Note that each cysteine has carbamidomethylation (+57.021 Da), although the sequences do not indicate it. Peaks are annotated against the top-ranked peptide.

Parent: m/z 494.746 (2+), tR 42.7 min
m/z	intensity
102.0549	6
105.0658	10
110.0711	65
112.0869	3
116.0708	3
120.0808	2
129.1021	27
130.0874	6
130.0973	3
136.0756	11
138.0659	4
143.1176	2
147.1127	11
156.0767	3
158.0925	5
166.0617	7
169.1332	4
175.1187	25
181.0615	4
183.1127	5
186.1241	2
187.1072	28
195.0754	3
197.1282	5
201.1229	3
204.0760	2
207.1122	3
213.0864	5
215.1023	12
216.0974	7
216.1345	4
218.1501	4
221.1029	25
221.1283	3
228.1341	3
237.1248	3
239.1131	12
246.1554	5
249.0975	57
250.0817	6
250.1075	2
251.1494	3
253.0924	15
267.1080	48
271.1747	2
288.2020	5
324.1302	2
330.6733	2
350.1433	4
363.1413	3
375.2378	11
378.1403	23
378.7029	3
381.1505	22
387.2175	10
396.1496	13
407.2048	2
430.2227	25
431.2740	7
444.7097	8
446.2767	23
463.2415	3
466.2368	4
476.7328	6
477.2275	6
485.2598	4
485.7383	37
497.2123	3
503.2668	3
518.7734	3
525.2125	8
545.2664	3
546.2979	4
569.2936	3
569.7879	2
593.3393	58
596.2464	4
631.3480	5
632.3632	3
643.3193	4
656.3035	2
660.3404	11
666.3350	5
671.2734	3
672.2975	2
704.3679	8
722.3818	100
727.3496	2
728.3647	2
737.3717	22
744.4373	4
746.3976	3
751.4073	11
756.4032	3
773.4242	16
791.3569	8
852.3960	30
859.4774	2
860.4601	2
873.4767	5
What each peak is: y1 175.1187 | y2 288.2020 | y3 375.2378 | y5 593.3393 | y6 722.3818 | y7(2+) 430.2227 | b2 267.1080 | b3 396.1496 | y1-NH3 158.0925 | y2-NH3 271.1747 | y6-H2O 704.3679 | b2-H2O 249.0975 | b3-H2O 378.1403 | b4-H2O 525.2125 | b5-H2O 596.2464 | a1 102.0549 | a2 239.1131 | precursor-H2O(2+) 485.7383 | int SI-H2O 183.1127 | int SI 201.1229 | immonium H 110.0711 | immonium R-NH3 112.0869 | immonium F 120.0808
Putative IDs:
* EHEFASIR, high
Chemical formula: C43H65N13O14; Calculated mass: 987.4774 Da; Bond coverage: 6 of 7; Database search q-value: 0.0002; Neutral mass: 987.477 Da
Probably mixed in: HDAYWAAR (2+, m/z 495.23): y2 246.1554 | b2 253.0924 | b3 324.1302 | y5 666.3350 | y6 737.3717 | y7 852.3960

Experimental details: The protease here was trypsin. Data were collected with HCD fragmentation on Orbitrap Exploris 480.